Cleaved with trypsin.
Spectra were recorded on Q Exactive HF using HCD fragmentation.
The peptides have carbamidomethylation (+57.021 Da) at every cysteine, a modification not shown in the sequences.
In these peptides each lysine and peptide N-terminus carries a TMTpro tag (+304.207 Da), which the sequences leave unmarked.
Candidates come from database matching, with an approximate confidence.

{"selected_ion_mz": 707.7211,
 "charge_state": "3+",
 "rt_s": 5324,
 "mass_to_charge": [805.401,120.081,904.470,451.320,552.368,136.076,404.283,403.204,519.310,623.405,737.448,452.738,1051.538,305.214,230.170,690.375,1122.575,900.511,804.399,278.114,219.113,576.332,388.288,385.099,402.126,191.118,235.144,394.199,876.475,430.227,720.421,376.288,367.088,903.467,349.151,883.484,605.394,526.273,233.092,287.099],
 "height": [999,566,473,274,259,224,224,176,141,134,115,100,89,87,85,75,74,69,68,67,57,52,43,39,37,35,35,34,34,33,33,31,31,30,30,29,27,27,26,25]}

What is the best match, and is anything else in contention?
VDGNDVFAVYNATK
Confidence in the match: 99%

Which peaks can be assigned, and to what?
y1+ = 451.32 | y2+ = 552.37 | y3+ = 623.41 | y4+ = 737.45 | y5+ = 900.51 | b1+ = 404.28 | b2+ = 519.31 | b3+ = 576.33 | b4+ = 690.38 | b5+ = 805.40 | b6+ = 904.47 | b7+ = 1051.54 | b8+ = 1122.58 | y3-H2O+ = 605.39 | y4-NH3+ = 720.42 | y5-NH3+ = 883.48 | a1+ = 376.29 | a6+ = 876.48 | int. FA-CO = 191.12 | int. FA = 219.11 | int. YN = 278.11 | int. DGN = 287.10 | int. YNA = 349.15 | int. DGND = 402.13 | immonium F = 120.08 | immonium Y = 136.08 | intact tag = 305.21

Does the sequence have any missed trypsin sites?
No.